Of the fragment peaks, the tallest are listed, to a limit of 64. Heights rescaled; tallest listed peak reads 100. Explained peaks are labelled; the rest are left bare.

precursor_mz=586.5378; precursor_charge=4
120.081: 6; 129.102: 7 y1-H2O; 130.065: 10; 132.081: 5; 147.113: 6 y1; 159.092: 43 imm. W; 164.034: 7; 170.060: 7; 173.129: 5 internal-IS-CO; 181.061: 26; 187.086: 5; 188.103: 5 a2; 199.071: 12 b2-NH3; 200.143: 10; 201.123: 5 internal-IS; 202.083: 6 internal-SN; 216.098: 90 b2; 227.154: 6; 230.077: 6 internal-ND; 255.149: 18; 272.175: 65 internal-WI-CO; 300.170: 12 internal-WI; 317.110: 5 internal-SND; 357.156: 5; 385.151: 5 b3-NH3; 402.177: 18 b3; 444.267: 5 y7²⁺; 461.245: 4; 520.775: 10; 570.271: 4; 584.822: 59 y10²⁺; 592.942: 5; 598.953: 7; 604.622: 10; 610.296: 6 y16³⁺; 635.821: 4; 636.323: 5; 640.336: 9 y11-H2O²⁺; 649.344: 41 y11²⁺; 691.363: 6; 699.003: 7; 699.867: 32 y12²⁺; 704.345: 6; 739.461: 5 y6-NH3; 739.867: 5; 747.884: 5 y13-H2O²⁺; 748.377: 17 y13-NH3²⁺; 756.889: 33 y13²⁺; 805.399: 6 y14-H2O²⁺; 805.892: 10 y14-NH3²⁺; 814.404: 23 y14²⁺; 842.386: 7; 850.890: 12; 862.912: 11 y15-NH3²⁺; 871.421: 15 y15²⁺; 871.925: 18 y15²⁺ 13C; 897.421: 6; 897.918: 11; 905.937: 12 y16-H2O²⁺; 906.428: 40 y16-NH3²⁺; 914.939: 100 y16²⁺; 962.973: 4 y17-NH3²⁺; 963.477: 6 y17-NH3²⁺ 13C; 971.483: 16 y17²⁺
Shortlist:
* SQWISNDNTEGSHMPRTRVK, confident, 99%
PTMs: none | Share of listed intensity explained: 78% | Backbone bonds with an ion: 11 of 19 | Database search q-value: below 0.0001 | From protein: Uncharacterized protein LOC113498483 isoform X1 (LOC113498483, A0A7E5W108) | Position in protein: 543-562

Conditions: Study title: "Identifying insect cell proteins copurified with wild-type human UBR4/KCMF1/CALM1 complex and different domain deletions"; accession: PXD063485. This sample is of Trichoplusia ni origin. Proteins were subjected to digestion with trypsin. Precursors were fragmented using HCD; instrument: Orbitrap Exploris 480.